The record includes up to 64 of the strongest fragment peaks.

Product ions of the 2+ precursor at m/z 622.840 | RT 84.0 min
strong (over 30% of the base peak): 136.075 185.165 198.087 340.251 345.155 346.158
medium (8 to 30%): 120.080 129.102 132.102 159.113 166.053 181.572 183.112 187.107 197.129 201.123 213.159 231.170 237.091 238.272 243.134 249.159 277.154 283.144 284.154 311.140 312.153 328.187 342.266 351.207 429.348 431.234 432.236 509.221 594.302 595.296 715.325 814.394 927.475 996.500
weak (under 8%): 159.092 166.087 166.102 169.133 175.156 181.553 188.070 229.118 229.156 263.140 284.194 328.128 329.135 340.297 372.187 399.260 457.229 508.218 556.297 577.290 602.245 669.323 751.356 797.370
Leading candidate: VLDVESGNISVL (0.98)
Mods: none
Elemental formula: C54H93N13O20
Bond coverage: 7 of 11
Protein's organism: Homo sapiens
Termini: one end was not made by the enzyme
Order taken from the database: V1-L2, V4-E5, S6-N8
Assigned peaks: {"a2": 185.165, "b8": 814.394, "b3": 328.187, "b2": 213.159, "b10-H2O": 996.500, "y2": 231.170, "y1": 132.102, "b9": 927.475, "b5": 556.297, "b8-NH3": 797.370}

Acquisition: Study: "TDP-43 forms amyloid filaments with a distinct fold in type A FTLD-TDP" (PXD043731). Source organism: Homo sapiens. Sarkosyl-insoluble, pronase-treated TDP-43 filaments dissolved in HFIP, reduced, alkylated, chymotrypsin-digested, STAGE-tip fractionated; nanoLC C18 (HSS T3) on Orbitrap Eclipse, DDA HCD MS2. Proteins were subjected to digestion with chymotrypsin. MS/MS on Orbitrap Eclipse, fragmentation by HCD.